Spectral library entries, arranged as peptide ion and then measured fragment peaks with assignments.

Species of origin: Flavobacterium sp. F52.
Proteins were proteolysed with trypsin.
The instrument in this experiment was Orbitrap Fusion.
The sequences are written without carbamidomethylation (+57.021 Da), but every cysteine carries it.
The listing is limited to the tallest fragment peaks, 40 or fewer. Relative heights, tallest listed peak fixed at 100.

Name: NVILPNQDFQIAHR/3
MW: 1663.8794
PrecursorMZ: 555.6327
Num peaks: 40
327.202 12 b3
340.160 5 int. PNQ
383.214 21 y3
433.193 9
455.182 5
489.193 5
496.295 7 y4
508.761 6
513.732 5
535.204 5
536.615 5
543.293 5
544.286 5
544.610 8
550.608 5
564.781 7 y9^2
589.340 6
604.298 6 y10-18^2
604.790 6 y10-17^2
605.290 10
613.305 100 y10^2
640.804 5
642.738 6
660.887 5
662.303 5
669.848 18 y11^2
670.348 23 y11^2 isotope
670.842 11
675.337 5
694.995 5
703.876 5
708.865 5
726.889 16
743.382 7
750.398 7
761.896 5
771.419 9 y6
866.509 5
886.455 7 y7
1128.550 5 y9
Certainty: secure, 99%